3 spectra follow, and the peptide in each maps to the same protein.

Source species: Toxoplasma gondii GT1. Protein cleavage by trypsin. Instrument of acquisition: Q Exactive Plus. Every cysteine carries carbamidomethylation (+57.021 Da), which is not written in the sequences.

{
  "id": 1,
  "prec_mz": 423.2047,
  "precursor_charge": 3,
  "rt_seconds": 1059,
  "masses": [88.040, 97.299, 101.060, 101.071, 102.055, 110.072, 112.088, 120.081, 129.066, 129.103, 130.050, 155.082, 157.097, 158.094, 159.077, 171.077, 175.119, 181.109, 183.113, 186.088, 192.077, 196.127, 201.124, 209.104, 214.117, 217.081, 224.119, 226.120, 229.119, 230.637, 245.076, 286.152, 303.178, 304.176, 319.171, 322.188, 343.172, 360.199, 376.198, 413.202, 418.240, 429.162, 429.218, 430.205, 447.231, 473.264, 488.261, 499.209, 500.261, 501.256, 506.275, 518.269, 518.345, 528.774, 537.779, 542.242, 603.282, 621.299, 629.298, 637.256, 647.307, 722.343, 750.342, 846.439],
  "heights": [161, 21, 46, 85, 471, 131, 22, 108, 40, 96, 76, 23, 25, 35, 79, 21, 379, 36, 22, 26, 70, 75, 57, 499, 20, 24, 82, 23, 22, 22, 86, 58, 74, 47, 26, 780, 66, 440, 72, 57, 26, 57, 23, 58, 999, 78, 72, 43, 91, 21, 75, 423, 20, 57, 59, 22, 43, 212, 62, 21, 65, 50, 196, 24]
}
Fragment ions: 175.119 y1 | 303.178 y2 | 360.199 y3 | 447.231 y4 | 224.119 y4(2+) | 518.269 y5 | 647.307 y6 | 209.104 b2 | 322.188 b3 | 506.275 b5 | 621.299 b6 | 750.342 b7 | 158.094 y1-17 | 286.152 y2-17 | 343.172 y3-17 | 429.218 y4-18 | 430.205 y4-17 | 500.261 y5-18 | 629.298 y6-18 | 304.176 b3-18 | 488.261 b5-18 | 181.109 a2 | 722.343 a7 | 159.077 internal-AS | 186.088 internal-GQ | 217.081 internal-DE-28 | 245.076 internal-DE | 413.202 internal-LPSD | 429.162 internal-PSDE | 88.040 imm D | 101.071 imm Q | 102.055 imm E | 110.072 imm H | 112.088 imm R-17
Top hit: AHLPSDEASGQR (0.99)

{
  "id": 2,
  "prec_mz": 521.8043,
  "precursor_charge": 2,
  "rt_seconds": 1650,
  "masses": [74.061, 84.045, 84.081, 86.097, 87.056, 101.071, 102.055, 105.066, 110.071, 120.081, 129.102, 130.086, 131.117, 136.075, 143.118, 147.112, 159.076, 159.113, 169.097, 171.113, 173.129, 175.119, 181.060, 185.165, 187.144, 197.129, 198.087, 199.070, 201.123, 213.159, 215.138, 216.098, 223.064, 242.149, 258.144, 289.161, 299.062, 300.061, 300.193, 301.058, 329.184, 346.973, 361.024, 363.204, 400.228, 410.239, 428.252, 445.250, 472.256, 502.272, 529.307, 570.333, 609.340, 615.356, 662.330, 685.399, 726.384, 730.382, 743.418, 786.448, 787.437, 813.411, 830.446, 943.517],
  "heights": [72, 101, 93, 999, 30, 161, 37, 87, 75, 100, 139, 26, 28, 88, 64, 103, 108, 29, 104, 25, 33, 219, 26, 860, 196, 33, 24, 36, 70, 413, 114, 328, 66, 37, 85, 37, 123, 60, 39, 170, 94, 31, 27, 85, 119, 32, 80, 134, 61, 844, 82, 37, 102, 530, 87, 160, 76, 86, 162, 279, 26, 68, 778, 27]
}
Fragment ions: 175.119 y1 | 289.161 y2 | 445.250 y4 | 502.272 y5 | 615.356 y6 | 743.418 y7 | 830.446 y8 | 213.159 b2 | 300.193 b3 | 428.252 b4 | 726.384 y7-17 | 813.411 y8-17 | 410.239 b4-18 | 185.165 a2 | 143.118 internal-IG-28 | 171.113 internal-IG | 173.129 internal-LS-28 | 198.087 internal-SQ-18 | 201.123 internal-LS | 216.098 internal-SQ | 242.149 internal-QI | 329.184 internal-LSQ | 84.045 imm Q-17 | 86.097 imm L/I | 87.056 imm N | 101.071 imm Q
Top hit: VLSQIGGVNR (0.99)
Probable second peptide in the scan: TGVTGVTVGPR, charge 2, m/z 522.30; its peaks: 159.076 b2 | 258.144 b3 | 529.307 y5 | 685.399 y7 | 786.448 y8

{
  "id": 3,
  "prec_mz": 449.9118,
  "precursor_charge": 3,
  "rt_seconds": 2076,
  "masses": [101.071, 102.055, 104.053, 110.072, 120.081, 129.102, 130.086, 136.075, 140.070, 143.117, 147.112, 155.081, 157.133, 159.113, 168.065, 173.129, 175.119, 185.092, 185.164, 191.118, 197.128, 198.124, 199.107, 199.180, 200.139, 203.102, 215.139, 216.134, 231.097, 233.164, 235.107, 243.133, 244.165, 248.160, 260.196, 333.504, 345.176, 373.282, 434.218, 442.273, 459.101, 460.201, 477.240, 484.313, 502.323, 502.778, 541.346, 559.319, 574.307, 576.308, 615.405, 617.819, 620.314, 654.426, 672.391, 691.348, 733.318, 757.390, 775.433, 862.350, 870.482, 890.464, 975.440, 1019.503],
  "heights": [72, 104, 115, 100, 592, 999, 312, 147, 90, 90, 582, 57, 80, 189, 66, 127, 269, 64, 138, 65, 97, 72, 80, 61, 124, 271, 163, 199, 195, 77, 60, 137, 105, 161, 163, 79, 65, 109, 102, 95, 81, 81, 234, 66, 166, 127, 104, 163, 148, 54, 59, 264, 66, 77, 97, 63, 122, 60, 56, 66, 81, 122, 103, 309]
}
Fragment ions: 147.112 y1 | 260.196 y2 | 373.282 y3 | 502.323 y4 | 615.405 y5 | 775.433 y6 | 890.464 y7 | 1019.503 y8 | 574.307 y9(2+) | 617.819 y10(2+) | 733.318 b6 | 975.440 b8 | 129.102 y1-18 | 130.086 y1-17 | 484.313 y4-18 | 173.129 a2 | 345.176 internal-SKE | 460.201 internal-SKED | 102.055 imm E
Top hit: LSKEDCLELIK (0.99)

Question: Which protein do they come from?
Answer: Serine/threonine-protein phosphatase (TGGT1_311310, A0A125YWN7).

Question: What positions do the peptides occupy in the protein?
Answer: LSKEDCLELIK (53-63), VLSQIGGVNR (205-214), AHLPSDEASGQR (397-408).

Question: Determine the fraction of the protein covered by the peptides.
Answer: 33 of 501 amino acid residues (7%).